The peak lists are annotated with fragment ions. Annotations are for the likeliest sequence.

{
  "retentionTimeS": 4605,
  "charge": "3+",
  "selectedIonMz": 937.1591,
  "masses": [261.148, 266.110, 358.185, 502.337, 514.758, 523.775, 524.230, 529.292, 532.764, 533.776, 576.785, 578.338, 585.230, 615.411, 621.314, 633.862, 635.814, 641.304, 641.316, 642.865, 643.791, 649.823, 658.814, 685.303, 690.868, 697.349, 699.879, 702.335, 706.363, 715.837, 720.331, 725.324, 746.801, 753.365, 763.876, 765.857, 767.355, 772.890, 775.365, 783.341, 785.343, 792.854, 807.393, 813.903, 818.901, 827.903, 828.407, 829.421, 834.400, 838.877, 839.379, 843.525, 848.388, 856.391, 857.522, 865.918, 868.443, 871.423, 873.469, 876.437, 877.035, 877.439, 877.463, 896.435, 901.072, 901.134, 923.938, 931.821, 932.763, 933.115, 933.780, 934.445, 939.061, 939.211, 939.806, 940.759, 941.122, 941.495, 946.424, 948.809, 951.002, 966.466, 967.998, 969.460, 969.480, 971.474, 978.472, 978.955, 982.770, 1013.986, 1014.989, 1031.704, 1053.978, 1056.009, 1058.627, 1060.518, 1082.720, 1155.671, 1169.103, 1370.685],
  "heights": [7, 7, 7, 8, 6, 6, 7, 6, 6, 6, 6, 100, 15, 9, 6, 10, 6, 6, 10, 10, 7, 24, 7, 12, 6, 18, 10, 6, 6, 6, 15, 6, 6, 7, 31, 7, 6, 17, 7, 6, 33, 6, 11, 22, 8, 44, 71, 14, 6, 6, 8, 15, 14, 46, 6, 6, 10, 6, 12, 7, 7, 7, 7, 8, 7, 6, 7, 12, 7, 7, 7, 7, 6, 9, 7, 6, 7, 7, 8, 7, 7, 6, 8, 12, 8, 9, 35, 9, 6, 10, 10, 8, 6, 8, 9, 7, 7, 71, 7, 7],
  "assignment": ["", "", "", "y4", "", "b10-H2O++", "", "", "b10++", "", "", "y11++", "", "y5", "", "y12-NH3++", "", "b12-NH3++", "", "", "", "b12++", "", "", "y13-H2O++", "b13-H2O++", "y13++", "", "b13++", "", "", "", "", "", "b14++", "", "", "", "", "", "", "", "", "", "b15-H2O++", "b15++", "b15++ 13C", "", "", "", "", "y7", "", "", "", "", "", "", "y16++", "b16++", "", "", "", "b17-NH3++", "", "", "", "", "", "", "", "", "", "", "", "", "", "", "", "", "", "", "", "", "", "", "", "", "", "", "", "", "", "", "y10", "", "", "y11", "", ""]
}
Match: PLHQLATDSTFSLDQPGGTLDLTLIR
Probability correct: 90%
Could also be: n/a
Modified residues: none
Elemental formula: C124H201N33O41
Theoretical neutral mass: 2808.4658 Da
Precursor error: -3.7 ppm
Share of listed intensity explained: 40%
Cleavages seen: 9 of 25
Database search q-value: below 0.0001
Measured neutral mass: 2808.455 Da

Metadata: The sample material stems from Homo sapiens. The digest was prepared with trypsin. Instrument = autoflex.